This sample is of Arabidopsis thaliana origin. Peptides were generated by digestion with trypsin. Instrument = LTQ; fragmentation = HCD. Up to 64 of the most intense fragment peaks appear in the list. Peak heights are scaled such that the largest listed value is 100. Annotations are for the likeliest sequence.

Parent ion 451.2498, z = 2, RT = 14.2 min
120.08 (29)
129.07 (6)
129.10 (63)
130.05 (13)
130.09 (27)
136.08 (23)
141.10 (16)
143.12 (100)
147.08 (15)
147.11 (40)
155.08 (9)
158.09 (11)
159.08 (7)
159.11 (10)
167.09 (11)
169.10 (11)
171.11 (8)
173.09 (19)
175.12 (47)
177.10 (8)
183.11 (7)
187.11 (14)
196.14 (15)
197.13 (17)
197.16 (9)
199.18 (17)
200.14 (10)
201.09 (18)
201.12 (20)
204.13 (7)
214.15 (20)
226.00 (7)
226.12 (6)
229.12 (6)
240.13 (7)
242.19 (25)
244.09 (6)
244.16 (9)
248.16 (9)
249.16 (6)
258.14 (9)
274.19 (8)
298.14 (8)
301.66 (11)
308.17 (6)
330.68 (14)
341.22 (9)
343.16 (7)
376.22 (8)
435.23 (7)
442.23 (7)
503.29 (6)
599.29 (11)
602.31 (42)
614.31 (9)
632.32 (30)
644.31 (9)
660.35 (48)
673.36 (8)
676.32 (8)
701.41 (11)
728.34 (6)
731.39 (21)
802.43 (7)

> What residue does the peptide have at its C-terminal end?
Lysine (K).

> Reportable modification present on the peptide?
Yes. Mods: carbamidomethylation on the N-terminus.

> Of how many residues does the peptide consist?
Residue count: 7.

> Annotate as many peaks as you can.
129.10 = y1-H2O, 130.09 = y1-NH3, 143.12 = a1, 147.11 = y1, 171.11 = b1, 242.19 = a2, 258.14 = y2-H2O, 343.16 = int VEN, 503.29 = y4, 614.31 = y5-H2O, 632.32 = y5, 731.39 = y6

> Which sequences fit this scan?
[+57.0215]-LVENLEK
Confidence: strong, 90%

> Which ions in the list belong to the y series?
y1, y4, y5 and y6.

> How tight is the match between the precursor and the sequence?
A theoretical m/z of 451.2531 puts the error at -7.3 ppm.

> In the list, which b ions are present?
b1.